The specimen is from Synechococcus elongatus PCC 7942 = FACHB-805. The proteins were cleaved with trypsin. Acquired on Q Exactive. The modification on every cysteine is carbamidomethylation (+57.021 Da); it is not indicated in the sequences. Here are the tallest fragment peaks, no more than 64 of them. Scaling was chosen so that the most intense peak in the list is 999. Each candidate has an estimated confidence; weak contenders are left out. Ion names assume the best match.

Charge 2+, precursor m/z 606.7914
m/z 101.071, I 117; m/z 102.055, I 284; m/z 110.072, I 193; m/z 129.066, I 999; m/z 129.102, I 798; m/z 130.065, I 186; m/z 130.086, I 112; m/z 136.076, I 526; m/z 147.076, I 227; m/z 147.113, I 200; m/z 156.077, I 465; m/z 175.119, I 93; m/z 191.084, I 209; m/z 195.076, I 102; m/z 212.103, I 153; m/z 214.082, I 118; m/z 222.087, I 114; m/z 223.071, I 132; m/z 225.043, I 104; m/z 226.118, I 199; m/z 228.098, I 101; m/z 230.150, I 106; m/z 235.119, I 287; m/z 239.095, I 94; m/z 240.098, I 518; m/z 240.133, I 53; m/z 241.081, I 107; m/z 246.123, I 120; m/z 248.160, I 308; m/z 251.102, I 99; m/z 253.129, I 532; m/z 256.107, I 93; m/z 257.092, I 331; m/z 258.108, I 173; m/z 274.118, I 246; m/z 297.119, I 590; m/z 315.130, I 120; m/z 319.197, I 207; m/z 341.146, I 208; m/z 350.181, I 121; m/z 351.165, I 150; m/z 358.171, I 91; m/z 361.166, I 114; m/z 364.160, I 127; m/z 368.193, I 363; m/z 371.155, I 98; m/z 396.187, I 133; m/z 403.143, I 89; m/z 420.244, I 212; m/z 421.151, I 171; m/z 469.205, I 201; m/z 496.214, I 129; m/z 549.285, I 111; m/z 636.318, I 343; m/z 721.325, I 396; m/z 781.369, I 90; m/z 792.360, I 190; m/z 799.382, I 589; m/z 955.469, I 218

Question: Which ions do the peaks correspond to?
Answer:
y1 +K	147.11
y2 +T	248.16
y3 +A	319.20
y4 +T	420.24
y5 +E	549.29
y6 +S	636.32
y7 +Y	799.38
y9 +GV	955.47
b2 +EQ	258.11
b3 +G	315.13
y1-H2O	129.10
y1-NH3	130.09
y2-H2O	230.15
y7-H2O	781.37
b2-H2O	240.10
b2-NH3	241.08
b3-H2O	297.12
b4-H2O	396.19
a1	102.06
imm(Q)	101.07
imm(Y)	136.08

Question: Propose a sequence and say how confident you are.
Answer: EQGVYSETATK
P(correct): 0.99